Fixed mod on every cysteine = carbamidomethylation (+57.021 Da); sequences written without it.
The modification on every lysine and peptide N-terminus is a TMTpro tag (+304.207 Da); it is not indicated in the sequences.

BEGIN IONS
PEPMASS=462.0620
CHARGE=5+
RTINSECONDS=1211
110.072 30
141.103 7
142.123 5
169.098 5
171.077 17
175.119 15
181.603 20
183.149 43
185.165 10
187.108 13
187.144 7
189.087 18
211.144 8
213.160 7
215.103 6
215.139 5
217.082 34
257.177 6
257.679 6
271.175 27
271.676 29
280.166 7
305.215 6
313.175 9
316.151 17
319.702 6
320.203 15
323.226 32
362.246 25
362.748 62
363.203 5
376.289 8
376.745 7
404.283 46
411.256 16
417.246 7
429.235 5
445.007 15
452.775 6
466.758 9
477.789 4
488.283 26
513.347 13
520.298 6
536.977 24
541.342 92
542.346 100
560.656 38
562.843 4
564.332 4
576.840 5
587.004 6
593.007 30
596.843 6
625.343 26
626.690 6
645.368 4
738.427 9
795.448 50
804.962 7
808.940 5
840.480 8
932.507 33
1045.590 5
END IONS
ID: TDVLTPAGTTIHGLHALER - 90%
Modified residues: only the fixed ones | Formula: C95[13C]7H169N27[15N]2O31 | Calculated mass: 2305.2715 Da | Matched intensity: 20% | Bonds covered: 8 of 18 | Taxon: Mus musculus | Residues whose order the peaks leave open: T1-T10, L17-E18
Fragment matches: 175.119 = y1+ | 417.246 = y3+ | 488.283 = y4+ | 625.343 = y5+ | 313.175 = y5++ | 738.427 = y6+ | 795.448 = y7+ | 932.507 = y8+ | 466.758 = y8++ | 1045.590 = y9+ | 110.072 = imm. H | 305.215 = whole tag

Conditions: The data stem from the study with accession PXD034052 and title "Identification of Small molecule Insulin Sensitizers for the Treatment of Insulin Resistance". Biological source: Mus musculus. The sample: multiplex: pooled TMTpro-16plex channels of mixed experimental conditions. Protease used: trypsin. Peptides were fragmented with HCD and the spectra were recorded on Orbitrap Eclipse.